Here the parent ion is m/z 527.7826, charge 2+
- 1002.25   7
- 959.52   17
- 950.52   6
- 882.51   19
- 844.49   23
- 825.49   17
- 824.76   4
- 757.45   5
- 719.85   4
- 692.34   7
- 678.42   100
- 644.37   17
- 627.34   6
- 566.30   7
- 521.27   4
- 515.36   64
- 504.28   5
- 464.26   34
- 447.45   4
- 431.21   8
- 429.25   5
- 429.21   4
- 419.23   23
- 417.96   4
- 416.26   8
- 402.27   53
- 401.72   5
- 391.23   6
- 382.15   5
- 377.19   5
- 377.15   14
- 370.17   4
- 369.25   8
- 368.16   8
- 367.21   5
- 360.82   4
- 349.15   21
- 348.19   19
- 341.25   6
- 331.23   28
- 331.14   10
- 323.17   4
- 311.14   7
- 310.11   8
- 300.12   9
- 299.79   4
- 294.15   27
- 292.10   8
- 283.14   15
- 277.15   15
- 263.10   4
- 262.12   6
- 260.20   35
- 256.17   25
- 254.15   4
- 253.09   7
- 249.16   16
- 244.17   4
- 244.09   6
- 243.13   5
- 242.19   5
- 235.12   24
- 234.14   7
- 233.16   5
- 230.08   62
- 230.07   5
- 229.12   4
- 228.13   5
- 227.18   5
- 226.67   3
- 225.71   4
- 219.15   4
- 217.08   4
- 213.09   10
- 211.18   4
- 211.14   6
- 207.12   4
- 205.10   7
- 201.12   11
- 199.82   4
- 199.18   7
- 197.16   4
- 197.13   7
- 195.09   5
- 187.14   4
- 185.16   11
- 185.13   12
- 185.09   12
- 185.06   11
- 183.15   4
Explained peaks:
- 230.08: b3
- 242.19: y2-H2O
- 256.17: int(LAA)
- 260.20: y2
- 262.12: int(GGF)
- 331.23: y3
- 348.19: int(YLA)
- 349.15: a4
- 368.16: int(GFY)
- 369.25: int(LAAL)
- 377.15: b4
- 402.27: y4
- 419.23: int(YLAA)
- 515.36: y5
- 678.42: y6
- 825.49: y7
- 882.51: y8
Suggested sequence: DGGFYLAALK - 99%
Mods: none
Chemical formula: C50H75N11O14
Mass error: +1.1 ppm
Backbone bonds with an ion: 7 of 9
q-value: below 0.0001
Source protein: Glycosyltransferase (CT1415, Q8KCK0)
Measured neutral mass: 1053.551 Da
Residues the ladder does not order: D1-G2, L9-K10

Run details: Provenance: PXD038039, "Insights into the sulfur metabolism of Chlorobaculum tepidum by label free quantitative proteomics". Sample organism: Chlorobaculum tepidum TLS. Experimental condition: material: whole cell lysate; time: 20 hours post incubation. The protein sample was treated with trypsin for digestion. Method used for fragmentation: HCD.